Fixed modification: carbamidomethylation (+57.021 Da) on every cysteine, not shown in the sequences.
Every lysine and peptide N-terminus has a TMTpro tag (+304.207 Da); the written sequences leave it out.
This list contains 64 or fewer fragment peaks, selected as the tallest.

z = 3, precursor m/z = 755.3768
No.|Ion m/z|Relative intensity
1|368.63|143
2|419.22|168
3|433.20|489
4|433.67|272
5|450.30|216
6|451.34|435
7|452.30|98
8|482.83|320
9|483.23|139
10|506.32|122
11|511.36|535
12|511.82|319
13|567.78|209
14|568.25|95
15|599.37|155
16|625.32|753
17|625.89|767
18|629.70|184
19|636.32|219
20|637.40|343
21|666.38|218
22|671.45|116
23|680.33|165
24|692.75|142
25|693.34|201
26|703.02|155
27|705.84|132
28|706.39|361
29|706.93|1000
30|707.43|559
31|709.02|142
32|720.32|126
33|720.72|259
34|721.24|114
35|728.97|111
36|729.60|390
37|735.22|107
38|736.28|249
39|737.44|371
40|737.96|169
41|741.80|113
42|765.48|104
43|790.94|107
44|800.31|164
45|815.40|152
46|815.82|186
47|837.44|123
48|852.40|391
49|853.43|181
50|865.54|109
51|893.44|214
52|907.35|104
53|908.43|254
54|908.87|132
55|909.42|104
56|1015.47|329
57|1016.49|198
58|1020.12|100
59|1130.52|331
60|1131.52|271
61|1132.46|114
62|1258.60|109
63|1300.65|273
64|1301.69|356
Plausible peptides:
1. FFHEVGLDYVSCSPFR (99%)
Calculated monoisotopic mass: 2263.1057 Da; Mass error: +1.3 ppm; Matched intensity: 42%; Termini: one end was not made by the enzyme
Peak labels: 419.22 -> y3, 506.32 -> y4, 666.38 -> y5, 852.40 -> y7, 1015.47 -> y8, 1130.52 -> y9, 1300.65 -> y11, 599.37 -> b2, 865.54 -> b4, 433.20 -> b4++, 482.83 -> b5++, 511.36 -> b6++, 567.78 -> b7++, 625.32 -> b8++, 706.93 -> b9++, 790.94 -> b11-H2O++, 837.44 -> a4, 736.28 -> y6-NH3 or b3, 853.43 -> y7 isotope, 1016.49 -> y8 isotope, 1131.52 -> y9 isotope

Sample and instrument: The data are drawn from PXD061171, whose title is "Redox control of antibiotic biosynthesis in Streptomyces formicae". Taxon: Streptomyces formicae. Experimental condition: material: whole-cell biomass; medium: SFM agar; time: 5 days growth. Peptides were generated by digestion with trypsin. MS/MS on Orbitrap Eclipse, fragmentation by CID. Fragments were measured at unit resolution, so match them within 0.5 m/z.